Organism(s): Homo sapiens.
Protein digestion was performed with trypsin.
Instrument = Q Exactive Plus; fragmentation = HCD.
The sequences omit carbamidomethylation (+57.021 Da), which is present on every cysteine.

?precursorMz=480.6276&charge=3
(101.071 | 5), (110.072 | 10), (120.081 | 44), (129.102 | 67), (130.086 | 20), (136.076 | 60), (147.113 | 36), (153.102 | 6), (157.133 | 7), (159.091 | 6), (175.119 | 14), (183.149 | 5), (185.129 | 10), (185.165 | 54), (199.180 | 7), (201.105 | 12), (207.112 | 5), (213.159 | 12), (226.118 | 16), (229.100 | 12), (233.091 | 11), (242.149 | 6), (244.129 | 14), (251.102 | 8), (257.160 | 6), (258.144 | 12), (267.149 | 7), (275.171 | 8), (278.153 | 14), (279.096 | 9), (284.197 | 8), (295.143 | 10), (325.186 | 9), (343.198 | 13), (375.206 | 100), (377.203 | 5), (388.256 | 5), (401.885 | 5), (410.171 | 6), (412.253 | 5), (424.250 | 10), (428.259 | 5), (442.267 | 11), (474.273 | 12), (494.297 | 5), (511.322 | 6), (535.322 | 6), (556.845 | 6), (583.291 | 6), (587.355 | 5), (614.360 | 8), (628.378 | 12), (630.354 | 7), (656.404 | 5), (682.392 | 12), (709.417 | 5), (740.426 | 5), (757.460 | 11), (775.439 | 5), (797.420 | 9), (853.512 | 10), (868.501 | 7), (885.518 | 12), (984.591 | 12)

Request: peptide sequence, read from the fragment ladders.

The precursor, m/z 480.6276 with charge state 3+, has neutral mass 1438.861 Da.

From a start of water plus a proton (19.018), the y ions read from the C-terminal end:
y1 147.113: +128.095 = K
y2 278.153: +131.040 = M
y3 375.206: +97.053 = P
y4 474.273: +99.067 = V
y5 587.355: +113.082 = L/I
y7 757.460: +170.105 = a gap that fits A + V, or G + L/I (order open)
y8 885.518: +128.058 = Q
y9 984.591: +99.073 = V
Taking the last y ion from MH+ leaves 455.28 = a gap (residues unknown)

b fragments, read from the N-terminus, starting with one proton (1.007):
b2 213.159: +212.152 = a gap that fits L/I + V (order open)
b? 740.426: +527.267 = a gap (residues unknown)
b? 853.512: +113.086 = L/I

b 213.159 plus y 984.591 differs from the neutral mass plus two protons by 243.13 = a gap that fits D + K, or R + S (order open)
b 740.426 plus y 757.460 differs from the neutral mass plus two protons by 57.01 = G

That gives [212.152 Da][243.13 Da]VQGLLVPMK; these steps do not settle the rest. Mass does not tell L from I, so L stands for either.

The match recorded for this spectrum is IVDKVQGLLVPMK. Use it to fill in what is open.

Gap 212.152 -> IV (212.152)
Gap 243.13 -> DK (243.122)
The whole peptide comes to 1438.858 Da, against 1438.861 measured.

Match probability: 0.99
Peaks accounted for:
101.071: Imm-Q
129.102: y1-H2O
130.086: y1-NH3
147.113: y1
185.165: a2
213.159: b2
278.153: y2
284.197: int(GLL)
343.198: int(VDK)
375.206: y3
412.253: int(QGLL)
442.267: int(VDKV)
474.273: y4
556.845: y10(2+)
587.355: y5
614.360: y11(2+)
740.426: b7
757.460: y7
853.512: b8
868.501: y8-NH3
885.518: y8
984.591: y9